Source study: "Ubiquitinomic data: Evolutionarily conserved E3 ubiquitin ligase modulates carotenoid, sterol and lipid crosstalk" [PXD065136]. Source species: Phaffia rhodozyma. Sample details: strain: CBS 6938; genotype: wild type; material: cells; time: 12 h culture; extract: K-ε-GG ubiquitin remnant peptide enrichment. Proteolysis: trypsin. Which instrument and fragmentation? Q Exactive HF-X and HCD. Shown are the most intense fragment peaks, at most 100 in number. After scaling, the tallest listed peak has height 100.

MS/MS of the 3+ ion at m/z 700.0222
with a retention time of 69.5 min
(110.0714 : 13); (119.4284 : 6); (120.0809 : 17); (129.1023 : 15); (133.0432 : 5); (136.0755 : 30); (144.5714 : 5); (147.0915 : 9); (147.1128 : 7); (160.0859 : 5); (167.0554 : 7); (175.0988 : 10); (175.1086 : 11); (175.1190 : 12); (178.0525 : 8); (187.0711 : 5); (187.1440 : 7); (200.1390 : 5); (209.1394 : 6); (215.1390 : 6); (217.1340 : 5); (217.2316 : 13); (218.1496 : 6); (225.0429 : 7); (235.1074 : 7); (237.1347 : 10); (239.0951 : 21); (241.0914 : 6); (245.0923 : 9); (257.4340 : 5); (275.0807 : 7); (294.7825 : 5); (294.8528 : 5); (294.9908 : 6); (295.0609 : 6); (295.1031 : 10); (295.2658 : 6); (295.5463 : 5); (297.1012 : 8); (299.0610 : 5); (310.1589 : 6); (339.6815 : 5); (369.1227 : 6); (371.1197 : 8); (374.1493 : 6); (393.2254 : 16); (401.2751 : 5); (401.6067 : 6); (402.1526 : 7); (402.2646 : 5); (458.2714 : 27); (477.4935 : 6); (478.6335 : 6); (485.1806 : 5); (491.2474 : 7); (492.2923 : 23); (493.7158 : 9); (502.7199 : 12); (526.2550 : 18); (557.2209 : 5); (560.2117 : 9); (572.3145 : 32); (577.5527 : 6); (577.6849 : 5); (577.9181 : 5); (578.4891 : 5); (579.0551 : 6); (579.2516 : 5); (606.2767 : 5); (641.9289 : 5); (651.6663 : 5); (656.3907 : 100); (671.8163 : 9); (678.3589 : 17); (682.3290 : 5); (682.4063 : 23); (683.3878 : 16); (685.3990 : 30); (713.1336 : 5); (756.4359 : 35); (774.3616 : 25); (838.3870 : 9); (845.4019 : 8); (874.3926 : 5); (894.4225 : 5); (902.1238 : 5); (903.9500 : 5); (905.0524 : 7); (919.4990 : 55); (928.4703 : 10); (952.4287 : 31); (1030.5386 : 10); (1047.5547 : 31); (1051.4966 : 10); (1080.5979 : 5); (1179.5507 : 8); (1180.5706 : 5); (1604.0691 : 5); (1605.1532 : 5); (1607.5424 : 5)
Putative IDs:
- HVGVVGEC[+57.0215]NVQYALNPVSR (0.99)
PTMs: carbamidomethylation on C8
Chemical formula: C90H144N28O28S
Precursor error: +1.1 ppm
Share of listed intensity explained: 41%
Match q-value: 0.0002
Species: Phaffia rhodozyma
Neutral mass: 2097.045 Da
Peak assignments:
919.50	y8
756.44	y7
572.31	y5
1047.55	y9
952.43	b9
685.40	y6
136.08	imm Y
458.27	y4
492.29	b5
526.26	b10++
678.36	b7
393.23	b4
110.07	imm H
175.12	y1
237.13	b2
1030.54	y9-NH3
1051.50	b10
671.82	b12++
838.39	b8
1179.55	b11
374.15	int C[+57.0215]NV
209.14	a2
339.68	b7++
133.04	imm C(cam)